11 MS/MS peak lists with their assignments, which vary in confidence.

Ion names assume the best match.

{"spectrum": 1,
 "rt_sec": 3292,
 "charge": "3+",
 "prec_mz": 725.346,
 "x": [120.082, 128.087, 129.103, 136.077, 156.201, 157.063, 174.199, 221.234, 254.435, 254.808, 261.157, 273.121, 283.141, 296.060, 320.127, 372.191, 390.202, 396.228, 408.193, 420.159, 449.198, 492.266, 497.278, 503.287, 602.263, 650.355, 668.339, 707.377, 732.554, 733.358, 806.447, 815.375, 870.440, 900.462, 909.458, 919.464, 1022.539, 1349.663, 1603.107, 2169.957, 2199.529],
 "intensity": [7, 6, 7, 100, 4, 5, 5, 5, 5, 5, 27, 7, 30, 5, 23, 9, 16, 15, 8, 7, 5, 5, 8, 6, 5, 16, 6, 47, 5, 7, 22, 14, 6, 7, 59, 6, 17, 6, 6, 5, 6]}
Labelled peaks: 261.157 -> y3; 390.202 -> y4; 503.287 -> y5; 650.355 -> y6; 707.377 -> y7; 806.447 -> y8; 909.458 -> y9; 1022.539 -> y10; 870.440 -> y17++; 733.358 -> b7; 129.103 -> y1-H2O; 372.191 -> y4-H2O; 157.063 -> b2-H2O; 320.127 -> b3-H2O; 602.263 -> b6-H2O; 273.121 -> internal TGN; 283.141 -> internal PGQ; 396.228 -> internal PGQI; 420.159 -> internal TGNM(+15.99); 497.278 -> internal PGQIT; 120.082 -> F immonium; 136.077 -> Y immonium
Candidate: SSYPGQITGNM(+15.99)ICVGFLEGGK
Certainty: 99%
Calculated monoisotopic mass: 2173.0184 Da; Matched intensity: 79%; Source protein: Trypsin (P00761); Measured neutral mass: 2173.016 Da; Residues the ladder does not order: S1-P4, G5-I7, T8-M11, G19-K21

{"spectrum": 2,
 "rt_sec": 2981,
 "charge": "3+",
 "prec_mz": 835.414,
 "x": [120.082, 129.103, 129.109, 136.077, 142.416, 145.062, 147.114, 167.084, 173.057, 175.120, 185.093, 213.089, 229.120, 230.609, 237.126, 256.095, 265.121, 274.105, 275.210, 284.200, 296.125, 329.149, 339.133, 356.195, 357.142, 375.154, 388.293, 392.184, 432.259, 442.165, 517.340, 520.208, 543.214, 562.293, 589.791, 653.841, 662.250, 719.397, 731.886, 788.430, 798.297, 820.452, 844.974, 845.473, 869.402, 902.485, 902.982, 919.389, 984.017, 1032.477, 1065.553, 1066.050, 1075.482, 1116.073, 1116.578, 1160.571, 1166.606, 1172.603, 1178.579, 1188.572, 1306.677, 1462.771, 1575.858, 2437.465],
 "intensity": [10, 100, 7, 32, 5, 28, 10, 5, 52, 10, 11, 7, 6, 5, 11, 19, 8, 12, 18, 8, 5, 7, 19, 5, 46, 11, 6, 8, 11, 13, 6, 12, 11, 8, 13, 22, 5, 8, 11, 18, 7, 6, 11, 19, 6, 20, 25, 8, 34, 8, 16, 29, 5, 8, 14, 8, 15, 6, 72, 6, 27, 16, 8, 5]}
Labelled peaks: 147.114 -> y1; 275.210 -> y2; 388.293 -> y3; 517.340 -> y4; 719.397 -> y6; 820.452 -> y7; 1178.579 -> y10; 589.791 -> y10++; 1306.677 -> y11; 653.841 -> y11++; 1462.771 -> y13; 731.886 -> y13++; 1575.858 -> y14; 788.430 -> y14++; 844.974 -> y15++; 902.485 -> y16++; 984.017 -> y17++; 1065.553 -> y18++; 1116.073 -> y19++; 1166.606 -> y20++; 173.057 -> b1; 274.105 -> b2; 375.154 -> b3; 129.103 -> y1-H2O; 1160.571 -> y10-H2O; 256.095 -> b2-H2O; 357.142 -> b3-H2O; 520.208 -> b4-H2O; 798.297 -> b6-H2O; 145.062 -> a1; 229.120 -> internal DI; 237.126 -> internal TY-CO; 265.121 -> internal TY; 284.200 -> internal ILG; 392.184 -> internal YDI; 442.165 -> internal YYD; 543.214 -> internal TYYD; 662.250 -> internal PTC(+57.02)TSD; 136.077 -> Y immonium; 845.473 -> y15++ M+1; 902.982 -> y16++ M+1; 1066.050 -> y18++ M+1; 1116.578 -> y19++ M+1
Candidate: (+43.01)-ETTYYDILGVKPTC(+57.02)TSDELKK
Certainty: 90%
Calculated monoisotopic mass: 2503.2152 Da; Matched intensity: 84%; Source protein: DnaJ homolog subfamily A member 1 (LOC113500490, A0A7E5W8U8); Measured neutral mass: 2503.220 Da; Residues the ladder does not order: G9-V10, P12-C14, S16-D17

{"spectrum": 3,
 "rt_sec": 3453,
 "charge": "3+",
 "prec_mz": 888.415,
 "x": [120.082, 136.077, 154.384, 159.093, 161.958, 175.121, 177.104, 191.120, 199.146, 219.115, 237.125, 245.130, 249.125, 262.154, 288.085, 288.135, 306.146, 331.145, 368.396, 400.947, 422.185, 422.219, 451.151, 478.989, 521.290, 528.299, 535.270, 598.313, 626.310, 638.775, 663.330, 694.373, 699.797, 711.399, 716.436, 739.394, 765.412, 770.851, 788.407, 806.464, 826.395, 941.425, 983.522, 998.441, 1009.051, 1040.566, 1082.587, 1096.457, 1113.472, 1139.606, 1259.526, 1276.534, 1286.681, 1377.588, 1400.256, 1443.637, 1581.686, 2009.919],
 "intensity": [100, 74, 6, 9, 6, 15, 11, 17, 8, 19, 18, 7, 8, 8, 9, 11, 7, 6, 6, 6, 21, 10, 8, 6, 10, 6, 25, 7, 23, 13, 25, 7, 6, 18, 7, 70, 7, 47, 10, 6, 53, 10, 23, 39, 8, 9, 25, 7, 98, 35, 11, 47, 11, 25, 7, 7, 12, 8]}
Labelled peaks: 175.121 -> y1; 262.154 -> y2; 422.185 -> y3; 535.270 -> y4; 663.330 -> y5; 826.395 -> y6; 941.425 -> y7; 998.441 -> y8; 1113.472 -> y9; 1276.534 -> y10; 638.775 -> y10++; 1377.588 -> y11; 1581.686 -> y13; 219.115 -> b2; 626.310 -> b6; 739.394 -> b7; 983.522 -> b9; 1082.587 -> b10; 1139.606 -> b11; 1286.681 -> b12; 694.373 -> b13++; 191.120 -> a2; 598.313 -> a6; 711.399 -> a7; 245.130 -> internal PF; 249.125 -> internal FT; 288.085 -> internal N(+0.98)GD; 288.135 -> internal GFT-H2O; 306.146 -> internal GFT; 422.219 -> internal GNHL; 451.151 -> internal YN(+0.98)GD; 120.082 -> F immonium; 136.077 -> Y immonium
Candidate: AFVGNHLPFVGFTYN(+0.98)GDYQLC(+57.02)SR
Certainty: 99%
Calculated monoisotopic mass: 2662.2275 Da; Matched intensity: 79%; Source protein: Rho-associated protein kinase let-502 (LOC113493196, A0A7E5VF05); Measured neutral mass: 2662.223 Da; Residues the ladder does not order: A1-F2, V3-H6, P8-F9

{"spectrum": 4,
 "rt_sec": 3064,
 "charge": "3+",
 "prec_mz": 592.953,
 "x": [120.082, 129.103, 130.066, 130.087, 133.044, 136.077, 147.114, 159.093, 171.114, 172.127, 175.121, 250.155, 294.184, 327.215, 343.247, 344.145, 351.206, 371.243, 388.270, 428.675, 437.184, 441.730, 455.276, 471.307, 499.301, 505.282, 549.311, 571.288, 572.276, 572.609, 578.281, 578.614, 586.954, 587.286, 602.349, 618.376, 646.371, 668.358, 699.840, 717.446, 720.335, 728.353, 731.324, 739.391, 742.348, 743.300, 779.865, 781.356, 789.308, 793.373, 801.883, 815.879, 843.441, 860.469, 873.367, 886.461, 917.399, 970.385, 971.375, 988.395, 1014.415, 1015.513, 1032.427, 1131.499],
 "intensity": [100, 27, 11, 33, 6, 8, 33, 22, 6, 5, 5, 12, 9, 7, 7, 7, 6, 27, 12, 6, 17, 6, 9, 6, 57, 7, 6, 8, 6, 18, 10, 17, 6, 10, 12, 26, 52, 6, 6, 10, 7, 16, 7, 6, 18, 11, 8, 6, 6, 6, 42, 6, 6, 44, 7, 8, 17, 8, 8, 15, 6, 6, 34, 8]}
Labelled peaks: none
Candidate: no confident match
Measured neutral mass: 1775.837 Da

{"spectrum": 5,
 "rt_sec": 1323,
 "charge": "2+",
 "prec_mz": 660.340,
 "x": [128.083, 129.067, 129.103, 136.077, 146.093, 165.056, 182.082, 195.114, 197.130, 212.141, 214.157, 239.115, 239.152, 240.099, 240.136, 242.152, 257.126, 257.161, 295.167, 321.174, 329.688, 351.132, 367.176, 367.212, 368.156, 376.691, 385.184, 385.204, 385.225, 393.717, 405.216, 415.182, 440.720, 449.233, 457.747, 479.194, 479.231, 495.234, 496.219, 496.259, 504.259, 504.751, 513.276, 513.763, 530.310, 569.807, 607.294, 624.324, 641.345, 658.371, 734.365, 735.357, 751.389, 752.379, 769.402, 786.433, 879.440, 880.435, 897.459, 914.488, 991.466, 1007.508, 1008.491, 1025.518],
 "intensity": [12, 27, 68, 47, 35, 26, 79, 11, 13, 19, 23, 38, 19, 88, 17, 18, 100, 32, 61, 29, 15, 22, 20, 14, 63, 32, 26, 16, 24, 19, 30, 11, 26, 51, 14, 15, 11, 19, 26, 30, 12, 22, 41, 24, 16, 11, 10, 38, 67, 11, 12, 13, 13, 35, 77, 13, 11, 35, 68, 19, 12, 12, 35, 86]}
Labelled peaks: 182.082 -> y1; 295.167 -> y2; 257.161 -> b2; 385.225 -> b3; 513.276 -> b4; 641.345 -> b5; 321.174 -> b5++; 769.402 -> b6; 385.204 -> b6++; 897.459 -> b7; 449.233 -> b7++; 1025.518 -> b8; 569.807 -> b9++; 405.216 -> y3-H2O; 239.152 -> b2-H2O; 240.136 -> b2-NH3; 367.212 -> b3-H2O; 496.259 -> b4-NH3; 751.389 -> b6-H2O; 752.379 -> b6-NH3; 376.691 -> b6-NH3++; 879.440 -> b7-H2O; 880.435 -> b7-NH3; 440.720 -> b7-NH3++; 1007.508 -> b8-H2O; 1008.491 -> b8-NH3; 504.259 -> b8-H2O++; 504.751 -> b8-NH3++; 214.157 -> internal QL-CO; 242.152 -> internal QL; 257.126 -> internal QQ; 385.184 -> internal QQQ; 136.077 -> Y immonium
Candidate: KQQQQQQQLY
Certainty: 99%
Calculated monoisotopic mass: 1318.6630 Da; Matched intensity: 62%; Source protein: Ankyrin repeat domain-containing protein 17 isoform X1 (LOC113496677, A0A7E5VUF2); Measured neutral mass: 1318.665 Da; Residues the ladder does not order: K1-Q2

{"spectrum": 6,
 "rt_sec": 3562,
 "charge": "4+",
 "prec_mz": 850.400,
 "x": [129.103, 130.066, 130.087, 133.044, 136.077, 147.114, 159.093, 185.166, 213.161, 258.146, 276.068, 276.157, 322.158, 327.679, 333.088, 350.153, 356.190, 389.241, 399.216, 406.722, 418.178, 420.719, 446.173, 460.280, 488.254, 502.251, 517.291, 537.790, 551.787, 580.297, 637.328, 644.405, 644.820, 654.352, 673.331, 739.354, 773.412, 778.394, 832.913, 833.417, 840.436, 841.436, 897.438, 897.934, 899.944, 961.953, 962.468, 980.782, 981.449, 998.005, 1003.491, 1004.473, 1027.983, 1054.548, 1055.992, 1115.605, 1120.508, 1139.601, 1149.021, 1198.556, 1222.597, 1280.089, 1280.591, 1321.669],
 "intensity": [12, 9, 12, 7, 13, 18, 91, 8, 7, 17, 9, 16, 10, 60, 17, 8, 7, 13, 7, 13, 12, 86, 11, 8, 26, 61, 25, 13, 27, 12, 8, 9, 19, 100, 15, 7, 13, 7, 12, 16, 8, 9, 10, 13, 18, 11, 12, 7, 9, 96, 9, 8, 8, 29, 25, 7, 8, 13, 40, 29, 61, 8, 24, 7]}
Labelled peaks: 147.114 -> y1; 276.157 -> y2; 389.241 -> y3; 460.280 -> y4; 644.405 -> y6; 1115.605 -> y10; 832.913 -> y15++; 897.438 -> y16++; 961.953 -> y17++; 1055.992 -> y19++; 1120.508 -> y20++; 1149.021 -> y21++; 1198.556 -> y22++; 1280.089 -> y23++; 517.291 -> b4; 654.352 -> b5; 327.679 -> b5++; 840.436 -> b6; 420.719 -> b6++; 1003.491 -> b7; 502.251 -> b7++; 551.787 -> b8++; 580.297 -> b9++; 644.820 -> b10++; 673.331 -> b11++; 129.103 -> y1-H2O; 130.087 -> y1-NH3; 258.146 -> y2-H2O; 130.066 -> y2-NH3++; 637.328 -> b5-NH3; 322.158 -> internal WY-CO; 350.153 -> internal WY; 136.077 -> Y immonium; 159.093 -> W immonium; 833.417 -> y15++ M+1; 841.436 -> b6 M+1; 897.934 -> y16++ M+1; 1280.591 -> y23++ M+1
Candidate: (+43.01)-RAFVHWYVGEGMEEGEFSEAREDLAALEK
Certainty: 80%
Measured neutral mass: 3397.571 Da

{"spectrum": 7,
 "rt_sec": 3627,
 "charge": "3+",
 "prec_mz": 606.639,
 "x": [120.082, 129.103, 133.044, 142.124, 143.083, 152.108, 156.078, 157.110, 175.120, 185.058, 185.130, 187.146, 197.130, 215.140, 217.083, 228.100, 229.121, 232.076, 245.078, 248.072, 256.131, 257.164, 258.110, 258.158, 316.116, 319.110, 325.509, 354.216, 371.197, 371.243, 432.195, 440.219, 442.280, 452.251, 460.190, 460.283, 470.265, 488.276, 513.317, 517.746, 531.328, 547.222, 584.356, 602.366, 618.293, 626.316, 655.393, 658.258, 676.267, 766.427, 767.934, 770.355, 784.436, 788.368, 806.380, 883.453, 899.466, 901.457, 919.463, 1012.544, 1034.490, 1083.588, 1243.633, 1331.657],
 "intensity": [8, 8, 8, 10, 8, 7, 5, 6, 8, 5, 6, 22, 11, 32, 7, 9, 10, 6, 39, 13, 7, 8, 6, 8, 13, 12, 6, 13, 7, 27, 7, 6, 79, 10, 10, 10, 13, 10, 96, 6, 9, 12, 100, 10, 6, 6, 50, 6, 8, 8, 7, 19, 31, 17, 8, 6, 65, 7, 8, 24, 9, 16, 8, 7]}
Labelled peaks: none
Candidate: not identified
Measured neutral mass: 1816.895 Da

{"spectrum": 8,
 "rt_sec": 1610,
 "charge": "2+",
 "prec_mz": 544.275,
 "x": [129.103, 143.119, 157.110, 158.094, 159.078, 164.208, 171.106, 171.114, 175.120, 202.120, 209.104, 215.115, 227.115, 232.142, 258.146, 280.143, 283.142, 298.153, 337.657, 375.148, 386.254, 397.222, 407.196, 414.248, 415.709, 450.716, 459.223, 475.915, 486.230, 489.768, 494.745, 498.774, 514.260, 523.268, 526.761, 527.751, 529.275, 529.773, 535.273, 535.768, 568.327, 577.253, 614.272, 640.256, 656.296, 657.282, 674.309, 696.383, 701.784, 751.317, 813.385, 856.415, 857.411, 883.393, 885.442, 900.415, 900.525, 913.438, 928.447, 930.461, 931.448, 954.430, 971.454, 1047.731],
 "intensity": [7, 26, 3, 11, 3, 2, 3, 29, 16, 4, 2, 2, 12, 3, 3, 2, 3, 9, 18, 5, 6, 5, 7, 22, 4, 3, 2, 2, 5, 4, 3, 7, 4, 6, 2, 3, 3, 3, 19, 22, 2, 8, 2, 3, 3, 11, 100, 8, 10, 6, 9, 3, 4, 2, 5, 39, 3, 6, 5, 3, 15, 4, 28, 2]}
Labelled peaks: 175.120 -> y1; 232.142 -> y2; 577.253 -> y5; 674.309 -> y6; 337.657 -> y6++; 415.709 -> y7++; 459.223 -> y8++; 494.745 -> y9++; 171.114 -> b2; 258.146 -> b3; 414.248 -> b4; 568.327 -> b6; 696.383 -> b7; 856.415 -> b8; 913.438 -> b9; 157.110 -> y1-H2O; 158.094 -> y1-NH3; 215.115 -> y2-NH3; 375.148 -> y3-NH3; 657.282 -> y6-NH3; 813.385 -> y7-NH3; 407.196 -> y7-NH3++; 900.415 -> y8-NH3; 450.716 -> y8-NH3++; 971.454 -> y9-NH3; 486.230 -> y9-NH3++; 397.222 -> b4-NH3; 143.119 -> a2; 386.254 -> a4; 885.442 -> a9; 535.273 -> precursor-H2O++; 535.768 -> precursor-NH3++; 159.078 -> internal AS; 283.142 -> internal PGQ
Candidate: VASRPGQC(+57.02)GR
Certainty: 99%
Calculated monoisotopic mass: 1086.5353 Da; Matched intensity: 76%; Measured neutral mass: 1086.535 Da; Residues the ladder does not order: none

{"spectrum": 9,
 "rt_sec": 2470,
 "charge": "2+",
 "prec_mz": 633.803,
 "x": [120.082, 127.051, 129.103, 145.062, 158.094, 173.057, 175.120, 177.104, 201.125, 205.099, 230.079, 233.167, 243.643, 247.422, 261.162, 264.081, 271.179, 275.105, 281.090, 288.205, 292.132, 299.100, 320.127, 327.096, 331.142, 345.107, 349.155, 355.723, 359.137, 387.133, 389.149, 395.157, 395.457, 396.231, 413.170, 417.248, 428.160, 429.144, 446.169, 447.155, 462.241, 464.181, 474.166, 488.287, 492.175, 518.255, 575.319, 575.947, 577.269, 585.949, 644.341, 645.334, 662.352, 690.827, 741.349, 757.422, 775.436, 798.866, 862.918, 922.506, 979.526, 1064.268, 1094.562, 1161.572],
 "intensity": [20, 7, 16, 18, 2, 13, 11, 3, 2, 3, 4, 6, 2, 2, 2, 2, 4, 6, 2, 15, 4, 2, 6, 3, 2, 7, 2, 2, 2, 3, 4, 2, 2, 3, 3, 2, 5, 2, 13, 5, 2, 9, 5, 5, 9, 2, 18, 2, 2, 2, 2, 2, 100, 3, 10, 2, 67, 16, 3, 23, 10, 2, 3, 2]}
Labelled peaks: 175.120 -> y1; 288.205 -> y2; 417.248 -> y3; 488.287 -> y4; 575.319 -> y5; 662.352 -> y6; 775.436 -> y7; 922.506 -> y8; 979.526 -> y9; 1094.562 -> y10; 173.057 -> b2; 345.107 -> b4; 492.175 -> b5; 158.094 -> y1-NH3; 271.179 -> y2-NH3; 644.341 -> y6-H2O; 757.422 -> y7-H2O; 327.096 -> b4-H2O; 474.166 -> b5-H2O; 145.062 -> a2; 464.181 -> a5; 177.104 -> internal GF-CO; 201.125 -> internal IS; 205.099 -> internal GF; 230.079 -> internal GN(+0.98)G; 233.167 -> internal FI-CO; 261.162 -> internal FI; 320.127 -> internal N(+0.98)GF; 120.082 -> F immonium
Candidate: DGN(+0.98)GFISSAELR
Certainty: 99%
Calculated monoisotopic mass: 1265.5888 Da; Matched intensity: 73%; Source protein: Myosin-2 essential light chain isoform X1 (LOC113506308, A0A7E5WVS6); Measured neutral mass: 1265.591 Da; Residues the ladder does not order: D1-G2

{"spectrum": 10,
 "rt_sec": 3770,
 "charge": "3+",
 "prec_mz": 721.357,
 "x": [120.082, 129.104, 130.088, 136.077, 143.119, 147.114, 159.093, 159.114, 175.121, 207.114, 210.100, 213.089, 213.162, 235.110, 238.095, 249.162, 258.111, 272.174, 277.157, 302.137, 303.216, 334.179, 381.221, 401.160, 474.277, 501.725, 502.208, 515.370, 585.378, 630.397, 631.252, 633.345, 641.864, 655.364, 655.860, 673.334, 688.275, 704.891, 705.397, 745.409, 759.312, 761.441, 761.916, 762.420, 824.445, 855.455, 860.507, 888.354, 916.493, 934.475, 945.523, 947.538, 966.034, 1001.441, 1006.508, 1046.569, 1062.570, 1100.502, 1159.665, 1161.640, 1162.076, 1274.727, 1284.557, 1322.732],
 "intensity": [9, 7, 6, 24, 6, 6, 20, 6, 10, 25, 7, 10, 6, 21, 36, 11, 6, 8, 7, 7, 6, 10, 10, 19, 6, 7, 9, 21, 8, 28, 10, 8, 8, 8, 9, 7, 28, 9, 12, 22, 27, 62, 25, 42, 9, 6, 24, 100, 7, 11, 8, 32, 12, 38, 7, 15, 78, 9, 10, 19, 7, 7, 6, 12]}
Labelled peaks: 147.114 -> y1; 303.216 -> y2; 515.370 -> y4; 630.397 -> y5; 761.441 -> y6; 381.221 -> y6++; 860.507 -> y7; 947.538 -> y8; 474.277 -> y8++; 1062.570 -> y9; 1161.640 -> y10; 1274.727 -> y11; 238.095 -> b2; 401.160 -> b3; 502.208 -> b4; 631.252 -> b5; 688.275 -> b6; 759.312 -> b7; 888.354 -> b8; 1001.441 -> b9; 1100.502 -> b10; 129.104 -> y1-H2O; 130.088 -> y1-NH3; 1284.557 -> b12-H2O; 210.100 -> a2; 213.162 -> internal LV; 258.111 -> internal EGA; 302.137 -> internal VDS; 136.077 -> Y immonium
Candidate: (+43.01)-GHYTEGAELVDSVMDVIRK
Certainty: 85%
Calculated monoisotopic mass: 2161.0474 Da; Matched intensity: 61%; Source protein: Tubulin beta chain (LOC113508948, A0A7E5X5Y1); Measured neutral mass: 2161.049 Da; Residues the ladder does not order: G1-H2, V16-I17

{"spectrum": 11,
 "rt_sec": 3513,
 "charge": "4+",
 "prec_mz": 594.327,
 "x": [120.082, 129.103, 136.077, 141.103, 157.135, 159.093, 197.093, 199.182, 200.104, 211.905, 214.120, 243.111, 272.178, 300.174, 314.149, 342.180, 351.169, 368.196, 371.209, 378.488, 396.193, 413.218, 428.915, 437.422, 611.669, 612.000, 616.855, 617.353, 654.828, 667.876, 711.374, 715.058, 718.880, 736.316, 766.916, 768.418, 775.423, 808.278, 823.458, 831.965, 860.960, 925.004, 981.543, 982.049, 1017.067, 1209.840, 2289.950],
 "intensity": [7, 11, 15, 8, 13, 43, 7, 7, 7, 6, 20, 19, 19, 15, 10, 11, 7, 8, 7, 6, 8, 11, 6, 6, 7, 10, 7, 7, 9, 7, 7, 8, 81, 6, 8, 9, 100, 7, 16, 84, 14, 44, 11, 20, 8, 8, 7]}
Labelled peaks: 616.855 -> y11++; 718.880 -> y13++; 775.423 -> y14++; 831.965 -> y15++; 925.004 -> y16++; 981.543 -> y17++; 1017.067 -> y18++; 214.120 -> b2; 342.180 -> b3; 413.218 -> b4; 129.103 -> y1-H2O; 766.916 -> y14-NH3++; 823.458 -> y15-NH3++; 197.093 -> b2-NH3; 396.193 -> b4-NH3; 200.104 -> internal QA; 243.111 -> internal NQ; 272.178 -> internal IW-CO; 300.174 -> internal IW; 314.149 -> internal NQA; 371.209 -> internal AIW; 120.082 -> F immonium; 159.093 -> W immonium; 617.353 -> y11++ M+1; 982.049 -> y17++ M+1
Candidate: VNQAIWLLCTGAREAAFRNIK
Certainty: 90%
Calculated monoisotopic mass: 2373.2740 Da; Matched intensity: 76%; Measured neutral mass: 2373.279 Da; Residues the ladder does not order: V1-N2, C9-T10, G11-K21

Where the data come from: Source organism: Trichoplusia ni. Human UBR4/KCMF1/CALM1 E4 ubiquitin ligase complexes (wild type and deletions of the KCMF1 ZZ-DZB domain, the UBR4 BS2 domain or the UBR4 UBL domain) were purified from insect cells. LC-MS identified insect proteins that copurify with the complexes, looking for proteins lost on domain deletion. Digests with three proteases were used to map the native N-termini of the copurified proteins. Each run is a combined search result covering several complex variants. Sample conditions: strain: High Five cells; material: purified recombinant human UBR4/KCMF1/CALM1 complex with copurified insect proteins; extract: HisTrap affinity and size-exclusion purification. The protein sample was treated with trypsin for digestion. Tandem mass spectra were obtained on Orbitrap Exploris 480 by means of HCD fragmentation.